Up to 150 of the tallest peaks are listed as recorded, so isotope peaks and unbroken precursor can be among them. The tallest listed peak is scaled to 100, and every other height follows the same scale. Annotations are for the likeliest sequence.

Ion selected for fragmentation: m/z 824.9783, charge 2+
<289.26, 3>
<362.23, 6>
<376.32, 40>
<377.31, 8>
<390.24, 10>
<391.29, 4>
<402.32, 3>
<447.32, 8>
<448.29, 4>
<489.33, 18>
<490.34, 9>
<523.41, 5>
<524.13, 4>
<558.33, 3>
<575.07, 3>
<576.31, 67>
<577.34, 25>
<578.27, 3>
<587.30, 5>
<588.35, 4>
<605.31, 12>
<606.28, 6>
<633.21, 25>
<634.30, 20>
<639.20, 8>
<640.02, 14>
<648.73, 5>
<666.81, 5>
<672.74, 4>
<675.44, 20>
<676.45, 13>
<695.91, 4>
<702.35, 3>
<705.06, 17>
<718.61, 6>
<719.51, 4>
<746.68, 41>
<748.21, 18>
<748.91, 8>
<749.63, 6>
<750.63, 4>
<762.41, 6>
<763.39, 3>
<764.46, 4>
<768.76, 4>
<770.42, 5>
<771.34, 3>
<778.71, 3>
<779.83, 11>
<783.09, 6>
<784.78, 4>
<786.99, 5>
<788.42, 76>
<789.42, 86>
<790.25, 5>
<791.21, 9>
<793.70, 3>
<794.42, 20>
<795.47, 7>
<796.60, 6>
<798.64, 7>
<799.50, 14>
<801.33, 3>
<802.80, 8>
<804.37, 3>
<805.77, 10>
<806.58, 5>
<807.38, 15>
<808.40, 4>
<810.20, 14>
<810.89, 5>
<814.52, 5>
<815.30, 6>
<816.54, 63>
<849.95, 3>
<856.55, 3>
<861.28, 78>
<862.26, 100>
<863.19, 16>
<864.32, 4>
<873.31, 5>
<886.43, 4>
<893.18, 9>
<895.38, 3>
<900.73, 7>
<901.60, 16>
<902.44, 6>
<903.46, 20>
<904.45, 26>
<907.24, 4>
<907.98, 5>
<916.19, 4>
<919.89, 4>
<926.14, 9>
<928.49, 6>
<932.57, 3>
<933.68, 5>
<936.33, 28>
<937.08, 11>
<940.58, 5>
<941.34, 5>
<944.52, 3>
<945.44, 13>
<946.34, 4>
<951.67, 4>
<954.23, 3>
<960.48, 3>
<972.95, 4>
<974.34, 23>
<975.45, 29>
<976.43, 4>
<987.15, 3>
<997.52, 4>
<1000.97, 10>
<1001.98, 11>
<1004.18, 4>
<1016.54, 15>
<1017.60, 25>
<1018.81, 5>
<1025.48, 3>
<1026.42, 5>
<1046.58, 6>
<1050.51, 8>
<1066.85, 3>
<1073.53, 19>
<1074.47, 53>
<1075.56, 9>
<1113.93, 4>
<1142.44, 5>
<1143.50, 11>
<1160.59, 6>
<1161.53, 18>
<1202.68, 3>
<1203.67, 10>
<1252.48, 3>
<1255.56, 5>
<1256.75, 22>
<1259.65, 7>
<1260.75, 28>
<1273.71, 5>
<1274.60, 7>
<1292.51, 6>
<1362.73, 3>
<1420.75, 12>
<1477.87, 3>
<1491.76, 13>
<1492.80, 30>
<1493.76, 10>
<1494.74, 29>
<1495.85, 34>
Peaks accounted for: 376.32 y1 | 489.33 y2 | 576.31 y3 | 675.44 y4 | 788.42 y5 | 903.46 y6 | 1016.54 y7 | 1202.68 y8 | 1259.65 y9 | 390.24 b1 | 633.21 b3 | 861.28 b5 | 974.34 b6 | 1073.53 b7 | 1160.59 b8 | 1273.71 b9 | 558.33 y3-H2O | 770.42 y5-H2O | 886.43 y6-NH3 | 1142.44 b8-H2O | 1255.56 b9-H2O | 362.23 a1 | 605.31 a3 | 377.31 y1 isotope | 577.34 y3 isotope
Possible peptides:
- (tmt)-C(cam)GWLDLVSLK(tmt), 0.99
Molecular formula: C70[13C]8H127N15[15N]2O19S
Precursor error: -0.2 ppm
Explained intensity: 27%
Bond coverage: 9 of 9
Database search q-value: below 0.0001
Organism: Mus musculus
Residues the ladder does not order: none

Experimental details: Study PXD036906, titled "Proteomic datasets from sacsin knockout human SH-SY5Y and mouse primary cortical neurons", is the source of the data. organism=Mus musculus. Digestion enzyme: trypsin. Ion dissociation was performed by CID. Fragment m/z values are accurate only to about 0.5.